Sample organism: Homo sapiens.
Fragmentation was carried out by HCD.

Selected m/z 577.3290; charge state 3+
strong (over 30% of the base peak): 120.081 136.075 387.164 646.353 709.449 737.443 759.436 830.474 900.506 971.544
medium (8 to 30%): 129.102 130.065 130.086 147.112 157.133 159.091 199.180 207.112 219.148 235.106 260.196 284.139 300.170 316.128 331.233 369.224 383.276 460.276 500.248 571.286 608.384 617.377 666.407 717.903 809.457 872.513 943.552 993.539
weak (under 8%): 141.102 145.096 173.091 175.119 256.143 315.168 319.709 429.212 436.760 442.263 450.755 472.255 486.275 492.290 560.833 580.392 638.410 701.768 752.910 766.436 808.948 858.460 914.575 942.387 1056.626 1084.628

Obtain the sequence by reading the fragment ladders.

The precursor sits at m/z 577.3290 with charge 3+, so the neutral mass is 1728.965 Da.

y ladder (C-terminus first), start = water + proton (19.018):
y1 147.112: +128.094 = K
y2 260.196: +113.084 = L/I
y3 331.233: +71.037 = A
y4 460.276: +129.043 = E
y5 646.353: +186.077 = W
y6 759.436: +113.083 = L/I
y7 830.474: +71.038 = A
y8 993.539: +163.065 = Y
The gap from the last y ion to the whole peptide (MH+) is 736.43, which corresponds to a gap that this step does not resolve

b series, reading in from the N-terminus, initial value a proton (1.007):
b 383.276: +382.269 = a gap that this step does not resolve
b 666.407: +283.131 = possibly P + W (order not shown)
b 737.443: +71.036 = A
b 900.506: +163.063 = Y
b 971.544: +71.038 = A
b 1084.628: +113.084 = L/I

So far the sequence reads [gap 382.269][gap 283.131]AYALWEALK, with masses in place of the unread parts. L is written for L/I.

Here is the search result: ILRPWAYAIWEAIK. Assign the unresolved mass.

The gap of 382.269 is ILR, calculated 382.269.
The gap of 283.131 is PW, calculated 283.132.
Peptide mass: 1728.972 Da (calculated).

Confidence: 99%
Assignments:
129.102  y1-H2O
130.086  y1-NH3
136.075  immonium Y
147.112  y1
159.091  immonium W
199.180  a2
207.112  AY-CO internal
235.106  AY internal
256.143  PW-CO internal
260.196  y2
284.139  PW internal
300.170  IW internal
315.168  y5-NH3^2
316.128  WE internal
331.233  y3
369.224  b6^2
383.276  b3
387.164  WEA internal
429.212  IWE internal
442.263  y4-H2O
450.755  b7^2
460.276  y4
486.275  b8^2
500.248  AIWE internal
638.410  a5
646.353  y5
666.407  b5
709.449  a6
737.443  b6
759.436  y6
808.948  y13^2
830.474  y7
872.513  a7
900.506  b7
943.552  a8
971.544  b8
993.539  y8
1056.626  a9
1084.628  b9